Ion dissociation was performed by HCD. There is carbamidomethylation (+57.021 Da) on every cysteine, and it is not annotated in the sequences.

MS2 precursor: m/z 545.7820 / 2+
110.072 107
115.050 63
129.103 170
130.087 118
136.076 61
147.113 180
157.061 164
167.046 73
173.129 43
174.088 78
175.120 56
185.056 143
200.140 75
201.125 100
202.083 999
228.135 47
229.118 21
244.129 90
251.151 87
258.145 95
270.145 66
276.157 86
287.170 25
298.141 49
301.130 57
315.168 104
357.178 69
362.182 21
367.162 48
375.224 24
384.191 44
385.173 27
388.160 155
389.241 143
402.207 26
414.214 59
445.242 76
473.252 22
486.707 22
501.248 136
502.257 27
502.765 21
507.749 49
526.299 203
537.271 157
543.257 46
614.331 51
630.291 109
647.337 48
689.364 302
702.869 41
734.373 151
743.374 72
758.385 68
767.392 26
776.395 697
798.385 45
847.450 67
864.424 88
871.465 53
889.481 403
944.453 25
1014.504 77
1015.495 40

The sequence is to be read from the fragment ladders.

The 2+ precursor at m/z 545.7820 corresponds to a neutral mass of 1089.549 Da.

y ladder from the C-terminus, baseline water + proton = 19.018:
y1 147.113: +128.095 = K
y2 276.157: +129.044 = E
y3 389.241: +113.084 = L/I
y4 526.299: +137.058 = H
y5 689.364: +163.065 = Y
y6 776.395: +87.031 = S
y7 889.481: +113.086 = L/I
From the last y ion to the whole peptide (MH+): 201.08 = tentatively N + S, order unknown

b series | from N-terminus | start H+ (1.007):
b2 202.083: +201.076 = tentatively N + S, order unknown
b3 315.168: +113.085 = L/I
b ion 944.453: +629.285 = unidentified residues
How far from the last b ion to MH+ minus water? 128.09 = K

These steps get as far as [gap 201.076]LSYHLEK, leaving the gaps open. L = Leu or Ile.

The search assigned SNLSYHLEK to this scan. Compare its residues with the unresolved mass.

201.076 = SN (calculated 201.075)
The peptide's calculated mass is 1089.545 Da.

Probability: 0.99
Fragment annotation: 147.113: y1, 276.157: y2, 389.241: y3, 526.299: y4, 689.364: y5, 776.395: y6, 889.481: y7, 445.242: y7^2, 202.083: b2, 315.168: b3, 944.453: b8, 129.103: y1-H2O, 130.087: y1-NH3, 258.145: y2-H2O, 758.385: y6-H2O, 871.465: y7-H2O, 185.056: b2-NH3, 298.141: b3-NH3, 384.191: b4-H2O, 385.173: b4-NH3, 798.385: b7-NH3, 174.088: a2, 287.170: a3, 537.271: precursor-NH3^2, 173.129: internal-LS-CO, 200.140: internal-NL-CO, 201.125: internal-LS, 228.135: internal-NL, 251.151: internal-HL, 301.130: internal-YH, 388.160: internal-SYH, 414.214: internal-YHL, 501.248: internal-LSYH, 543.257: internal-YHLE, 110.072: Imm-H, 136.076: Imm-Y